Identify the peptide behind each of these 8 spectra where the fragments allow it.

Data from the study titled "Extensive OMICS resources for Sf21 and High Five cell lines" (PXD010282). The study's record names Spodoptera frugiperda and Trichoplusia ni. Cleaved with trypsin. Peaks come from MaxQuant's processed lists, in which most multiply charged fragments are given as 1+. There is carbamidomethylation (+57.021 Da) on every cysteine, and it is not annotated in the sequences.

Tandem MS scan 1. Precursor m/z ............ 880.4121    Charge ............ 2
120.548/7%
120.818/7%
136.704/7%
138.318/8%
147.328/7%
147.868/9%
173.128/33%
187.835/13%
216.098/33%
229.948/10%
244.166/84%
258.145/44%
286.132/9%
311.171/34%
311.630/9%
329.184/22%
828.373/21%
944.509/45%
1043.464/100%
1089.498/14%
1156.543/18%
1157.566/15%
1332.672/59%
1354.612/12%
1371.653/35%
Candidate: SIGMSQISQGSSYGTEK
Probability: 90%
Monoisotopic mass: 1758.8094 Da
Intensity explained: 48%
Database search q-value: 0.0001
Taxon: Trichoplusia ni
Explained peaks: y10 1043.464 | b3 258.145 | int SQI-H2O 311.171 | a2 173.128 | int SQ 216.098 | int SQI 329.184 | y8 828.373 | y11 1156.543 | y13-NH3 1354.612

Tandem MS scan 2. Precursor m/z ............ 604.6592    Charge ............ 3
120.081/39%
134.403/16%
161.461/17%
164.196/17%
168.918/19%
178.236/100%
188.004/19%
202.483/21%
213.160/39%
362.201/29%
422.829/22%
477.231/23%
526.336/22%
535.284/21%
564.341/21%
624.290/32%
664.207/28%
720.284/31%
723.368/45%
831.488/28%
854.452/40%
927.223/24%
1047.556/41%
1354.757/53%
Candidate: EASGLPPLSEDTIEIIK
Probability: 60%
Explained peaks: y12 1354.757 | y9 1047.556 | y7 831.488

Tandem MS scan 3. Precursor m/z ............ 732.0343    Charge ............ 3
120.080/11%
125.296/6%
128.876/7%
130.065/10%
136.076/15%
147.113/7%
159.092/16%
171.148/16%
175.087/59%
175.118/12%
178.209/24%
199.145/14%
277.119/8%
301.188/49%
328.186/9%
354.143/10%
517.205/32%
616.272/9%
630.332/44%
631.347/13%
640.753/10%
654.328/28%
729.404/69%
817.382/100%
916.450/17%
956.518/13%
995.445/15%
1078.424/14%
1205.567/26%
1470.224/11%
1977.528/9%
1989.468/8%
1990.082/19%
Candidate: VVEFYGATEGNANIVNINNR
Probability: 90%
Monoisotopic mass: 2193.0814 Da
Intensity explained: 29%
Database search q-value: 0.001
Taxon: Trichoplusia ni
Explained peaks: y6 729.404 | y5 630.332 | a2 171.148 | Y immonium 136.076 | b2 199.145 | y8 956.518 | y1 175.118 | F immonium 120.080 | b3 328.186

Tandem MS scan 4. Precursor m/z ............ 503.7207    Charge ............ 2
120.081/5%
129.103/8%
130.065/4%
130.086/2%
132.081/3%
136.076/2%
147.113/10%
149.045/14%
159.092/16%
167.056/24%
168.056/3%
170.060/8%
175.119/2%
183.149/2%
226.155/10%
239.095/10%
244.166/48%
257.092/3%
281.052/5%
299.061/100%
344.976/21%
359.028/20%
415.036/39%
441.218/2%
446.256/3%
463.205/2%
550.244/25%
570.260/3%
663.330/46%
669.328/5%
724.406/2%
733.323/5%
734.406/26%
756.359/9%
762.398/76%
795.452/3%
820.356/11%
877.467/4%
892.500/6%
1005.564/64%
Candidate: WSYEM[+15.9949]FK
Probability: 90%
Monoisotopic mass: 1005.4266 Da
Intensity explained: 12%
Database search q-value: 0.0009
Explained peaks: W immonium 159.092 | y6 820.356 | y1 147.113 | y6-CH4SO 756.359 | y1-H2O 129.103 | y5-CH4SO 669.328 | F immonium 120.081 | y5 733.323 | y4 570.260 | y3 441.218 | Y immonium 136.076 | y1-NH3 130.086

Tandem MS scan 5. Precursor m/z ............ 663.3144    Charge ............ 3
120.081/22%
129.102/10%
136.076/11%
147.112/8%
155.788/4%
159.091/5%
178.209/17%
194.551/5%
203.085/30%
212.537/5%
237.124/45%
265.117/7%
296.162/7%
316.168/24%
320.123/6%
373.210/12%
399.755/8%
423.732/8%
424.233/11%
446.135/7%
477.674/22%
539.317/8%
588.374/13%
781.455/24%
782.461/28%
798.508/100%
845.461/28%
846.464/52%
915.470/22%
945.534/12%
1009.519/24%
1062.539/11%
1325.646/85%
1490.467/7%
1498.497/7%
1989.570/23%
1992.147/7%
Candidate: FGDYQCNSAM[+15.9949]PISQLLK
Probability: 90%
Monoisotopic mass: 1986.9179 Da
Intensity explained: 27%
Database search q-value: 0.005
Taxon: Trichoplusia ni
Explained peaks: y7 798.508 | F immonium 120.081 | y5 588.374 | y8 945.534 | Y immonium 136.076 | y1-H2O 129.102 | int PISQL 539.317 | y1 147.112 | y7^2 399.755 | b3 320.123

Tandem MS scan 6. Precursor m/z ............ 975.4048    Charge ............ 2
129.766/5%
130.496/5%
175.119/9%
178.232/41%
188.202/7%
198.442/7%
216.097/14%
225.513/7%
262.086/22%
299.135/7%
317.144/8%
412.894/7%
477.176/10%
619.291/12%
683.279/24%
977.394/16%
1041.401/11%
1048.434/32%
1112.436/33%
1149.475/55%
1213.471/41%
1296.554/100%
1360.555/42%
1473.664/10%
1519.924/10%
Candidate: TNTCIFTANEDM[+15.9949]ETMR
Probability: 50%
Runners-up: TNTCIFTANEDMETM[+15.9949]R (45%)
The site of the modification is ambiguous.
Taxon: Trichoplusia ni
Explained peaks (first sequence): y11-CH4SO 1296.554 | y11 1360.555 | y10 1213.471 | y9 1112.436 | y9-CH4SO 1048.434 | y5 683.279 | y8-CH4SO 977.394 | b2 216.097 | y5-CH4SO 619.291 | y8 1041.401 | b4 477.176 | y1 175.119 | b3 317.144 | b3-H2O 299.135

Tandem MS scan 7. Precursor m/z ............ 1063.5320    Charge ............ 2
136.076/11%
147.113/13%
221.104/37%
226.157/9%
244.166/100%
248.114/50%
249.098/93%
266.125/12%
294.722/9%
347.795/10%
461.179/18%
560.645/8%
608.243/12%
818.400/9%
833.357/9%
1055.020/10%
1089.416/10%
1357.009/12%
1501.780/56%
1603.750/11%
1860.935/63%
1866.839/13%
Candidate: QHPDFPITNEQLEAYVPK
Probability: 60%
Explained peaks: y2 244.166 | b2-NH3 249.098 | y16 1860.935 | y13 1501.780 | b2-H2O 248.114 | b4-NH3 461.179 | y1 147.113 | b5-NH3 608.243 | b2 266.125 | b14-NH3 1603.750 | Y immonium 136.076 | precursor-NH3^2 1055.020 | y2-H2O 226.157

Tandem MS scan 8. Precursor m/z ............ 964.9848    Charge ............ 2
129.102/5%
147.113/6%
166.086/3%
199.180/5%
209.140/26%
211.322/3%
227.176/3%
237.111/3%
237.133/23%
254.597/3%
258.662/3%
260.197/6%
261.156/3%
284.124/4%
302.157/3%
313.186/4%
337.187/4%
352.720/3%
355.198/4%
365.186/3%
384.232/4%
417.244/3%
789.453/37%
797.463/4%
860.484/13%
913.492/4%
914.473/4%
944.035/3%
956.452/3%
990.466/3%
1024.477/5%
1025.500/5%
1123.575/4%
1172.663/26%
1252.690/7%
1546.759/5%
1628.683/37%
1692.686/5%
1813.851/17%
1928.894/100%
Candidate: [-17.0265]-QATVGDSDPSKAPGFLDLK
Probability: 90%
Monoisotopic mass: 1927.9527 Da
Intensity explained: 27%
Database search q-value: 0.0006
Explained peaks: y7 789.453 | y11 1172.663 | y8 860.484 | y2 260.197 | y1 147.113 | y15 1546.759 | y1-H2O 129.102 | int PSK 313.186 | b3 284.124 | b4-H2O 365.186